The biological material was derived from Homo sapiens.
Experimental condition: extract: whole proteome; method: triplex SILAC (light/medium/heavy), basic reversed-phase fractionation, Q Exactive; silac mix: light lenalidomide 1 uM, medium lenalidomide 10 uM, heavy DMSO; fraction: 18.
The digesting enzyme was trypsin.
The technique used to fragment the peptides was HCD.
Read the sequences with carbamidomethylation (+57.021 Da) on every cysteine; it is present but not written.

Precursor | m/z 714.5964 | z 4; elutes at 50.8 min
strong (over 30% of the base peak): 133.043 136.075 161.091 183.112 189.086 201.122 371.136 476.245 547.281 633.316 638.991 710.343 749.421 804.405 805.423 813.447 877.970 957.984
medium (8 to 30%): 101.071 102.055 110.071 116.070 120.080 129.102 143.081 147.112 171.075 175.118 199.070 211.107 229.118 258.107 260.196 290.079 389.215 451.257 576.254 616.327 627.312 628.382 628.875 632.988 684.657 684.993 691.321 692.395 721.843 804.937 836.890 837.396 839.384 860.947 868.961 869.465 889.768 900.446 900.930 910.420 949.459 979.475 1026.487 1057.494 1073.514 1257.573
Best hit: STSASKELPGPQTEGKAEFAEYASVDR [firm]
Modifications: none
Monoisotopic mass: 2854.3621 Da
Explained intensity: 42%
From protein: Phosphoprotein associated with glycosphingolipid-enriched microdomains 1 (PAG1, Q9NWQ8)
Taxon: Homo sapiens
Measured neutral mass: 2854.356 Da
Stretches of unproven order: S1-T2, S3-E7, P9-G10, T13-E14, G15-K16, A17-E18, V25-D26
Fragment matches:
101.07,Q immonium
102.06,E immonium
120.08,F immonium
136.08,Y immonium
161.09,a2
171.08,b2-H2O
175.12,y1
189.09,b2
258.11,b3-H2O
389.22,y3
476.25,y4
547.28,y5
684.66,y19^3
684.99,y19^3 13C
691.32,b7
710.34,y6
721.84,y13^2
804.41,b8
836.89,y15^2
837.40,y15^2 13C
839.38,y7
889.77,y25^3
900.93,y16^2
910.42,y8
949.46,y17^2
1026.49,y19^2
1057.49,y9
1073.51,b21^2
1257.57,y11